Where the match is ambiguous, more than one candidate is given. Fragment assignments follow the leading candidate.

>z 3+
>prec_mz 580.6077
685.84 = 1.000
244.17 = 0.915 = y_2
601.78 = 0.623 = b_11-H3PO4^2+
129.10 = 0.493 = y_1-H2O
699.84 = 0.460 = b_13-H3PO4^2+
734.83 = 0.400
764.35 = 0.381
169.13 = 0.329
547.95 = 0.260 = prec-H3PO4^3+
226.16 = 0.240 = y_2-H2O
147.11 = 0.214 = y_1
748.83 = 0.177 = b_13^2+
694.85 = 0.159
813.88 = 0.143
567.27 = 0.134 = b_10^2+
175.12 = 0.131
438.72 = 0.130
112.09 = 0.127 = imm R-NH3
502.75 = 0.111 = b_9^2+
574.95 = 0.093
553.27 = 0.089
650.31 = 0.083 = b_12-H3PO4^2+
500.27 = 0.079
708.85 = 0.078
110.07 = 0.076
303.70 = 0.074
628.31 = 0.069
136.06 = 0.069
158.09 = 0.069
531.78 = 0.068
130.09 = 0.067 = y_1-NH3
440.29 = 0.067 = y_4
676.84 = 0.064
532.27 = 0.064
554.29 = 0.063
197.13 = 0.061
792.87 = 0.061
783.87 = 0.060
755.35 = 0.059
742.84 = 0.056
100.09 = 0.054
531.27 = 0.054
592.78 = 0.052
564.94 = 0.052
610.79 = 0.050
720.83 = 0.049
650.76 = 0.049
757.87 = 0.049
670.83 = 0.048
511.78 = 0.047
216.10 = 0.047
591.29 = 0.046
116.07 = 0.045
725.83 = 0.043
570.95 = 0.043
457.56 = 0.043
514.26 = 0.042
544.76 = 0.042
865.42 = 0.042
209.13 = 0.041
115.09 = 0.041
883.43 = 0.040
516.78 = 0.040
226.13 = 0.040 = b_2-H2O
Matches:
#1 SRQQSSSSRES[Phospho]PVPK (75%)
#2 S[Phospho]RQQSSSSRESPVPK (20%)
These differ only in where the modification sits.
Protein's organism: Homo sapiens

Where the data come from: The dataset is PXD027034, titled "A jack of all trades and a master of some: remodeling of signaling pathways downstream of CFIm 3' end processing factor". The sample is from Homo sapiens. Conditions of this sample: material: cultured cells (cell line). MS instrument: Q Exactive HF.